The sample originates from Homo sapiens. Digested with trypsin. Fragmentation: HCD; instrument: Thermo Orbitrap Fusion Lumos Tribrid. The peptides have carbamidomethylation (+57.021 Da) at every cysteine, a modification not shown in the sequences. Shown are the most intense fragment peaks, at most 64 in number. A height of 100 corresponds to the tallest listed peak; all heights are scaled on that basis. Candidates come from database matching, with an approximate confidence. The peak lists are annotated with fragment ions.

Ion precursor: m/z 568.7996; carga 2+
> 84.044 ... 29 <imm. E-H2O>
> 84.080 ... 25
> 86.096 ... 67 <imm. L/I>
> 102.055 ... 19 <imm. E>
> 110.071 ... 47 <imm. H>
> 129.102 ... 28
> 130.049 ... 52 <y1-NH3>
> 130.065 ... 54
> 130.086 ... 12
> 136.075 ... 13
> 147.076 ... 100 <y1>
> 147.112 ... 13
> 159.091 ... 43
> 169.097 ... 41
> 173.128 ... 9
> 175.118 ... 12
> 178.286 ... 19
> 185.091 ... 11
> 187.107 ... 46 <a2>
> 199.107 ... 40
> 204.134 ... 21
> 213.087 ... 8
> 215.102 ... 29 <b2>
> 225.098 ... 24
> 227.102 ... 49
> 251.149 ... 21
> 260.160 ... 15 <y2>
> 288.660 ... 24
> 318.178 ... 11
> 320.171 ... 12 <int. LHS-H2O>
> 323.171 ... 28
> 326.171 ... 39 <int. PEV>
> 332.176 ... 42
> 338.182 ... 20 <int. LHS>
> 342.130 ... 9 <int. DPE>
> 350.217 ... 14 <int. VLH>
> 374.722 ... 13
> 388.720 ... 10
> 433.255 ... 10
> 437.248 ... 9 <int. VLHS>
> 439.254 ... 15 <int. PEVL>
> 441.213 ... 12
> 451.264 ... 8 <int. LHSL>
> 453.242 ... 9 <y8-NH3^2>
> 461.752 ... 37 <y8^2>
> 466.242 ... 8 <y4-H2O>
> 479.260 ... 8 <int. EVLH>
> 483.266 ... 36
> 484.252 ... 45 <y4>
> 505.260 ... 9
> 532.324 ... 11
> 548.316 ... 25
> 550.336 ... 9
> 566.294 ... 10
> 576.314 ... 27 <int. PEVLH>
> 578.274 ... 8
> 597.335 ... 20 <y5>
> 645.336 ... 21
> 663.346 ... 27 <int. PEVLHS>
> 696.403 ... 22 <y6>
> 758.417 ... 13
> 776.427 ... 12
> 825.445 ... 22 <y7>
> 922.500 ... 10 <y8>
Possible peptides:
1. VDPEVLHSLQ | 0.99
Chemical formula: C50H81N13O17
Calculated monoisotopic mass: 1135.5873 Da
Matched intensity: 51%
Cleavages seen: 7 of 9
Species: Homo sapiens
Observed mass: 1135.585 Da
Termini: one end was not made by the enzyme
Order taken from the database: V1-D2, H7-S8